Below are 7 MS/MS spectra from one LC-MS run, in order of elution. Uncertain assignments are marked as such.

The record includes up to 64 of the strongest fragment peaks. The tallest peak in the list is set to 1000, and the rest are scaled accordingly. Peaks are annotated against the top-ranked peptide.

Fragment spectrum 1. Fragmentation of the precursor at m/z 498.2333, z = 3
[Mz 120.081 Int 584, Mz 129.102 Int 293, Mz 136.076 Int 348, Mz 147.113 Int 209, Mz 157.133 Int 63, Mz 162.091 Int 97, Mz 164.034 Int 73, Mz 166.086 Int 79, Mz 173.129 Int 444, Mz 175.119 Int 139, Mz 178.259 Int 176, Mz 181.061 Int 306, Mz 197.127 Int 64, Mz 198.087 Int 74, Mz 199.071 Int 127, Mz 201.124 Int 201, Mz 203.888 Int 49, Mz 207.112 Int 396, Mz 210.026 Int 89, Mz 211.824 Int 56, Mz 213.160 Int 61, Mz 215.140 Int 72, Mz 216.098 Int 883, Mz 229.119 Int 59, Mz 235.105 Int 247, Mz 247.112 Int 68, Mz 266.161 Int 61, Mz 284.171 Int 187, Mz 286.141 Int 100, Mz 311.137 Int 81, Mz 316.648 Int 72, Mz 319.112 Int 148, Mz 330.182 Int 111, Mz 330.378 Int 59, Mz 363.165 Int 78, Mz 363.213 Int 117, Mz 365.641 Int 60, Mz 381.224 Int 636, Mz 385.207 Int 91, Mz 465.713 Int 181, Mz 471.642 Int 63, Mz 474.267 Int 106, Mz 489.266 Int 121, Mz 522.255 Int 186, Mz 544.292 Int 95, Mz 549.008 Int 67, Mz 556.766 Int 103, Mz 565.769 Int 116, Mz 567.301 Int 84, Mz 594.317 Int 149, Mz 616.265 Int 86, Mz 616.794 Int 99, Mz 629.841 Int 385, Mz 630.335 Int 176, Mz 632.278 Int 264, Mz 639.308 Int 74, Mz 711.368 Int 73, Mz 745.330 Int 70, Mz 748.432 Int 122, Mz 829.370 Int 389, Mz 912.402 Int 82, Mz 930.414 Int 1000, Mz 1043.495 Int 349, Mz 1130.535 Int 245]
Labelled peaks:
147.113	y(1) +K
284.171	y(2) +H
381.224	y(3) +P
544.292	y(4) +Y
829.370	y(7) +N(-nh3)GM
930.414	y(8) +T
465.713	y(8)++
1043.495	y(9) +L
522.255	y(9)++
1130.535	y(10) +S
565.769	y(10)++
639.308	y(11)++ +F
216.098	b(2) +SQ
363.165	b(3) +F
129.102	y(1)-H2O
266.161	y(2)-H2O
363.213	y(3)-H2O
912.402	y(8)-H2O
556.766	y(10)-H2O++
198.087	b(2)-H2O
199.071	b(2)-NH3
173.129	internal-SL-CO
197.127	internal-LT-H2O
201.124	internal-SL
207.112	internal-FS-CO
215.140	internal-LT
235.105	internal-FS
120.081	F immonium
136.076	Y immonium
Plausible peptides:
#1 SQFSLTN(-nh3)GMYPHK (prob. 70%)

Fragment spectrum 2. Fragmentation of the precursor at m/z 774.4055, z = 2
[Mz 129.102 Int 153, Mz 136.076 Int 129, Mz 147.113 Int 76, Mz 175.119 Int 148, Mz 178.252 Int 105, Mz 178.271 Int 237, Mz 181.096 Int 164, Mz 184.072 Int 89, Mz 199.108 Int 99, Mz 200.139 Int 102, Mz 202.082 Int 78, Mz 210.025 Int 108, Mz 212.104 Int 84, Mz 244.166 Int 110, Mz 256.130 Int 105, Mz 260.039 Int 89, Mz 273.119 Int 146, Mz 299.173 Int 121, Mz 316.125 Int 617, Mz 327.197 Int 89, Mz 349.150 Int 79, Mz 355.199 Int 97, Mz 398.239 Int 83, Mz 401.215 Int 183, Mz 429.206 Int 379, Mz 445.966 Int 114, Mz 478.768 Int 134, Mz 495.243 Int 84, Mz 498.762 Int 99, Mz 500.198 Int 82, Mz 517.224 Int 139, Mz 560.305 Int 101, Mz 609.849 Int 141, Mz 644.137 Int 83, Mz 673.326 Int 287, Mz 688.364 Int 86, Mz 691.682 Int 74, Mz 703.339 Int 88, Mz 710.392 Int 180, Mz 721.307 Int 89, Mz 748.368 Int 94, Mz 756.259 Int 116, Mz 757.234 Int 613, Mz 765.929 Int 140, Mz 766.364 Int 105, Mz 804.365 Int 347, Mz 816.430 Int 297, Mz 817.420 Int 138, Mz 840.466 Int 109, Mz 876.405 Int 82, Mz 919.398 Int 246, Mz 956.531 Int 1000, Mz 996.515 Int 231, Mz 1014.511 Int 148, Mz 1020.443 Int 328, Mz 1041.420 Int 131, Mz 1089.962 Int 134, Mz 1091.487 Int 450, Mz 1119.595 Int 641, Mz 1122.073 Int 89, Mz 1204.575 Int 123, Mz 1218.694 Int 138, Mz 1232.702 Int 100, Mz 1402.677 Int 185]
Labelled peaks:
147.113	y(1) +K
244.166	y(2) +P
956.531	y(8)
478.768	y(8)++
1119.595	y(9) +Y
560.305	y(9)++
202.082	b(2) +(carb)-SA
316.125	b(3) +N
429.206	b(4) +I
129.102	y(1)-H2O
184.072	b(2)-H2O
401.215	a(4)
299.173	internal-ANI
136.076	Y immonium
Plausible peptides:
#1 (carb)-SANIYPNFRPTPK (prob. 85%)
Molecular formula: C70H106N20O20 | Mass error: +4.7 ppm | Intensity explained: 33% | Bond coverage: 6 of 12 | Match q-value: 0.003 | Protein: NADH dehydrogenase [ubiquinone] 1 beta subcomplex subunit 4 (Ndufb4, Q9CQC7)

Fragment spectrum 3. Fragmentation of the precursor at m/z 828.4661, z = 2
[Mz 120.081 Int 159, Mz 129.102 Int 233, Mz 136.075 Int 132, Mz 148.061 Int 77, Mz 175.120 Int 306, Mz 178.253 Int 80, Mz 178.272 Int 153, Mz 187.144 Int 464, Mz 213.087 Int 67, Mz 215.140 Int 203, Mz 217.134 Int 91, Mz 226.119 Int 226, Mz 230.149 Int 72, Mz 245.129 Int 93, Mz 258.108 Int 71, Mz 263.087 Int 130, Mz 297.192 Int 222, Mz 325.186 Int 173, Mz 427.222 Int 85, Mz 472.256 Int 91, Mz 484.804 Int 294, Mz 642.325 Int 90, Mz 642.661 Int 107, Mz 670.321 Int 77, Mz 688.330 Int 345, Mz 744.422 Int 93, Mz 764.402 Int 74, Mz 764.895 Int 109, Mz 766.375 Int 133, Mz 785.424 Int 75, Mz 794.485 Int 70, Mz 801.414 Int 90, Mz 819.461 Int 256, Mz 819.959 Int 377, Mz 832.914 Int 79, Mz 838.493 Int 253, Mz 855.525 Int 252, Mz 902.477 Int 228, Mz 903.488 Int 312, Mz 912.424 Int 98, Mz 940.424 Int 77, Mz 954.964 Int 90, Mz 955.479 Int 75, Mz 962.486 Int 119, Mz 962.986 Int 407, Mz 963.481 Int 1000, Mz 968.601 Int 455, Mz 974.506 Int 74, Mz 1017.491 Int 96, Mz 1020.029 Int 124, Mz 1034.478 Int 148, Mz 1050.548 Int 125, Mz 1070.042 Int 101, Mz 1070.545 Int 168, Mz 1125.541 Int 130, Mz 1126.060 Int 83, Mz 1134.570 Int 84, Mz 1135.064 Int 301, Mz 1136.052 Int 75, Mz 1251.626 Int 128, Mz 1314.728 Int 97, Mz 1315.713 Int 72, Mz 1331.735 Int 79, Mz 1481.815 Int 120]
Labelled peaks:
175.120	y(1) +R
855.525	y(7)
968.601	y(8) +I
484.804	y(8)++
1331.735	y(11) +FTD
744.422	y(13)++ +GV
226.119	b(3) +PAG
325.186	b(4) +V
472.256	b(5) +F
688.330	b(7) +TD
801.414	b(8) +I
1481.815	b(14)
838.493	y(7)-NH3
1314.728	y(11)-NH3
670.321	b(7)-H2O
297.192	a(4)
819.461	p-H2O++
819.959	p-NH3++
427.222	internal-TDIP
120.081	F immonium
Plausible peptides:
#1 PAGVFTDIPISNIRR (prob. 99%)
Molecular formula: C74H122N22O21 | Mass error: +1.3 ppm | Intensity explained: 38% | Bond coverage: 7 of 14 | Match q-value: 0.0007 | Protein: Dihydrolipoyllysine-residue acetyltransferase component of pyruvate dehydrogenase complex, mitochondrial (Dlat, Q8BMF4) | Termini: one end was not made by the enzyme

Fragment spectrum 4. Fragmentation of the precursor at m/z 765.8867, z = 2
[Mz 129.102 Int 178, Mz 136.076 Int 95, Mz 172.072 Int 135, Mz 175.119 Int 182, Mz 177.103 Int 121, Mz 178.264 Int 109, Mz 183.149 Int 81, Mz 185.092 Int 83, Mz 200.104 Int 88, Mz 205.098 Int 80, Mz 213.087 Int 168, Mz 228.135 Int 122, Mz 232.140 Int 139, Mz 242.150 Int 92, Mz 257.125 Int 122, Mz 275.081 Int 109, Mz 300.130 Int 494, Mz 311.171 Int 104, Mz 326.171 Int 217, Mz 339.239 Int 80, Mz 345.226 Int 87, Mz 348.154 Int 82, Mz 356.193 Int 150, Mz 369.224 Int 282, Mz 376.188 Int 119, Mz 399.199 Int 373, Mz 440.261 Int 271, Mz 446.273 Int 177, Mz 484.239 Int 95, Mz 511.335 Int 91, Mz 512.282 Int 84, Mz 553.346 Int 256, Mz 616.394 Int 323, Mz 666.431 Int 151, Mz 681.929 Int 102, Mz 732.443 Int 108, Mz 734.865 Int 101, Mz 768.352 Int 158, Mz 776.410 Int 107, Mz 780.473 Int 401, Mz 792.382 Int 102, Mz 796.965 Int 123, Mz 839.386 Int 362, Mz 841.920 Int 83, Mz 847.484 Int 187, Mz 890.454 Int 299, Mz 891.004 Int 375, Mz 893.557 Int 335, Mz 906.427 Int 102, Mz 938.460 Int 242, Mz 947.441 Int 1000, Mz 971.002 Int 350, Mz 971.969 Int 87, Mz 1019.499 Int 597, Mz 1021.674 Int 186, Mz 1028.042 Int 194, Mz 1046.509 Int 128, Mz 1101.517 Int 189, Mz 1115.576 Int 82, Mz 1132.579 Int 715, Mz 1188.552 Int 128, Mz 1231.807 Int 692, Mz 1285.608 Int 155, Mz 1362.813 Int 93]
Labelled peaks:
175.119	y(1) +R
345.226	y(3) +GI
446.273	y(4) +T
776.410	y(7) +C(cam)AV
890.454	y(8) +N
1019.499	y(9) +E
1132.579	y(10) +I
172.072	b(2) +(carb)-GA
300.130	b(3) +Q
399.199	b(4) +V
512.282	b(5) +I
Plausible peptides:
#1 (carb)-GAQVIENC(cam)AVTGIR (prob. 85%)
Molecular formula: C62H107N21O22S | Mass error: -2.1 ppm | Intensity explained: 25% | Bond coverage: 9 of 13 | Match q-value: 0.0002 | Protein: Sarcosine dehydrogenase, mitochondrial (Sardh, Q99LB7)

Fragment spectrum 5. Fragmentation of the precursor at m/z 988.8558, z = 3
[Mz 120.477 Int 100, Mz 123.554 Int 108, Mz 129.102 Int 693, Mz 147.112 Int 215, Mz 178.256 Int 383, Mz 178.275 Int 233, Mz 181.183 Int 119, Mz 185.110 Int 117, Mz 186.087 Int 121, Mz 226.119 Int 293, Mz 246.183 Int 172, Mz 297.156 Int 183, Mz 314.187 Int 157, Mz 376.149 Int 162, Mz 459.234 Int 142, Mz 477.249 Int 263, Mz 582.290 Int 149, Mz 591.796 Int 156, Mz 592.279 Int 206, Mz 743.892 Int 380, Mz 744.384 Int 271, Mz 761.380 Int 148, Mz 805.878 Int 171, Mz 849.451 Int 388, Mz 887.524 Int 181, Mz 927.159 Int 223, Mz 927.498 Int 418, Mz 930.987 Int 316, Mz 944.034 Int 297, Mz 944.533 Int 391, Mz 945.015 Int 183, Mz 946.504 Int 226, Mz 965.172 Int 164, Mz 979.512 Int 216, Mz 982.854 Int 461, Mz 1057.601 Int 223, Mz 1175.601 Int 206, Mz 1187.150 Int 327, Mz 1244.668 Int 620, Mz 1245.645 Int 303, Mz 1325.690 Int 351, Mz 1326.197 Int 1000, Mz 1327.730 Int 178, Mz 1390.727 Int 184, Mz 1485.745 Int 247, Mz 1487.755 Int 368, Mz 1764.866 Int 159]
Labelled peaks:
147.112	y(1) +K
246.183	y(2) +V
887.524	y(9)
1327.730	y(13)
944.533	y(18)++
1057.601	y(20)++ +LI
1187.150	y(23)++ +GSD
1244.668	y(24)++ +D
1326.197	y(25)++ +Y
927.159	y(26)+++ +K
965.172	y(27)+++ +N
186.087	b(2) +AN
314.187	b(3) +K
477.249	b(4) +Y
592.279	b(5) +D
129.102	y(1)-H2O
297.156	b(3)-NH3
459.234	b(4)-H2O
982.854	p-H2O+++
927.498	y(26)+++ isotope
Plausible peptides:
#1 ANKYDGSDLIAMTTRLPTQ(deam)PSGISTVVK (prob. 65%)
#2 ANKYDGSDLIAMTTRLPTQPSGISTVVK with an M+1 precursor (prob. 25%)
Deamidation and a 13C precursor both add about 1 Da.
Protein: Low-density lipoprotein receptor-related protein 2 (Lrp2, A2ARV4)

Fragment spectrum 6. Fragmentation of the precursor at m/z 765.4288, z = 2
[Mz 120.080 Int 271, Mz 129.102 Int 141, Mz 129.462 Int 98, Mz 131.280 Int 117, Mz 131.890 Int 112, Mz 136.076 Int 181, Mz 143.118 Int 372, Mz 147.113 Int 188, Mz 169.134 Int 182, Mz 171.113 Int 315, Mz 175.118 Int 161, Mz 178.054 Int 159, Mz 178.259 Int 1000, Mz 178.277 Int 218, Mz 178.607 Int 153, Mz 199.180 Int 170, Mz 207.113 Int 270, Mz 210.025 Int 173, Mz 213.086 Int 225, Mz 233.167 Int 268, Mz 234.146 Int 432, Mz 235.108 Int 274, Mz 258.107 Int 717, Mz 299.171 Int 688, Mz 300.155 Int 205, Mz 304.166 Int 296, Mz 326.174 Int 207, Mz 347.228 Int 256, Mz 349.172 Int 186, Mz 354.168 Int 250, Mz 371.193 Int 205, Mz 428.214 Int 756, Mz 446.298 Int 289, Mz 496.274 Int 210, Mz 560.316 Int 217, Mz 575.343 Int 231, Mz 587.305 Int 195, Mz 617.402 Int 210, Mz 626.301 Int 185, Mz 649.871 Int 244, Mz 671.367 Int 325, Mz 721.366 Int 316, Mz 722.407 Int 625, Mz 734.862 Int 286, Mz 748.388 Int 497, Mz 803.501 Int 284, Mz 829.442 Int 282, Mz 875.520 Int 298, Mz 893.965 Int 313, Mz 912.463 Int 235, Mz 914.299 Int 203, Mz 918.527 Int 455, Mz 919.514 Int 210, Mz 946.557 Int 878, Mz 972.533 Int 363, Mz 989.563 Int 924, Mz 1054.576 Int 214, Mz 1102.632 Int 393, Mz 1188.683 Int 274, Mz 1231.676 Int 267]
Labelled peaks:
147.113	y(1) +K
234.146	y(2) +S
347.228	y(3) +L
446.298	y(4) +V
617.402	y(5) +K(carb)
803.501	y(7) +SV
918.527	y(8) +D
989.563	y(9) +A
1231.676	y(11) +EI
171.113	b(2) +GI
299.171	b(3) +Q
428.214	b(4) +E
129.102	y(1)-H2O
972.533	y(9)-NH3
671.367	y(12)-H2O++
143.118	a(2)
300.155	internal-IAD
371.193	internal-IQE
Plausible peptides:
#1 GIQEIADSVK(carb)VLSK (prob. 90%)
Molecular formula: C66H116N18O23 | Mass error: -2.0 ppm | Intensity explained: 36% | Bond coverage: 11 of 13 | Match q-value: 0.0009 | Protein: Pyruvate dehydrogenase protein X component, mitochondrial (Pdhx, Q8BKZ9)

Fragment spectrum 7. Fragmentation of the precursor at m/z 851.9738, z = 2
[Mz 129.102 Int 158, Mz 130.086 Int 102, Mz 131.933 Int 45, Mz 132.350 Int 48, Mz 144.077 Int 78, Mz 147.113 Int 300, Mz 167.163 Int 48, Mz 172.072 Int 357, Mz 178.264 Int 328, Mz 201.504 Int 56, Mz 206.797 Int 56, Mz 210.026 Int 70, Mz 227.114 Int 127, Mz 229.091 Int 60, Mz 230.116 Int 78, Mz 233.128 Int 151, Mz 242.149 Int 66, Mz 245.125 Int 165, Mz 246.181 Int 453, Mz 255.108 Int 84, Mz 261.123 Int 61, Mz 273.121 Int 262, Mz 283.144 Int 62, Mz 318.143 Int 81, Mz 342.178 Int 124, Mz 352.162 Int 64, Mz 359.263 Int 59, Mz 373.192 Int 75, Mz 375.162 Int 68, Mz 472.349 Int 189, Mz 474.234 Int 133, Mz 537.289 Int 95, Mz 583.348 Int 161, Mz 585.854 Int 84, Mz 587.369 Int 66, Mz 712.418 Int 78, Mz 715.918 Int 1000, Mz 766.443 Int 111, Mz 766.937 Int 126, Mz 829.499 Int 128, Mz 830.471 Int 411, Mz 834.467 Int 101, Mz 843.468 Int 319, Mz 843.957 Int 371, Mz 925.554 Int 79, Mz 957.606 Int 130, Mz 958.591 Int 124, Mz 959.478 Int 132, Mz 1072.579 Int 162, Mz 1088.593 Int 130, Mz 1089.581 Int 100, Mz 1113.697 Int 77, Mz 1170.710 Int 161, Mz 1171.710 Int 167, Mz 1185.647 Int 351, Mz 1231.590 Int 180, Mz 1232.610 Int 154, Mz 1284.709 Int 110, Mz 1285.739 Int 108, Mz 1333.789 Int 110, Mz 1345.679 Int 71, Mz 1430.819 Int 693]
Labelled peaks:
147.113	y(1) +K
246.181	y(2) +V
359.263	y(3) +I
472.349	y(4) +L
587.369	y(5) +D
829.499	y(7) +LE
957.606	y(8) +K
1113.697	y(10) +GV
1170.710	y(11) +G
585.854	y(11)++
1333.789	y(12) +Y
1430.819	y(13) +P
715.918	y(13)++
766.443	y(14)++ +T
172.072	b(2) +(carb)-GA
273.121	b(3) +T
1231.590	b(12)
129.102	y(1)-H2O
130.086	y(1)-NH3
255.108	b(3)-H2O
352.162	b(4)-H2O
144.077	a(2)
245.125	a(3)
843.468	p-NH3++
233.128	internal-PY-CO
261.123	internal-PY
318.143	internal-PYG
474.234	internal-PYGGV
1171.710	y(11) isotope
Plausible peptides:
#1 (carb)-GATPYGGVKLEDLIVK (prob. 85%)
Molecular formula: C77H127N19O24 | Mass error: +1.7 ppm | Intensity explained: 59% | Bond coverage: 12 of 15 | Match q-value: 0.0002 | Protein: Acetyl-CoA acetyltransferase, mitochondrial (Acat1, Q8QZT1)

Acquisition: Sample source (organism): Mus musculus. 80S monosomes isolated; proteins extracted in urea buffer, trypsin digested, desalted on tC18 Sep-Pak; nanoLC (Easy-nLC 1200, PepMap C18 trap and 25 cm analytical column) coupled to Orbitrap Fusion Lumos. The sample: material: kidney; time: adult; extract: 80S ribosome (monosome) proteins. The digestion used trypsin. Note that the data were acquired on Orbitrap Fusion Lumos with HCD fragmentation.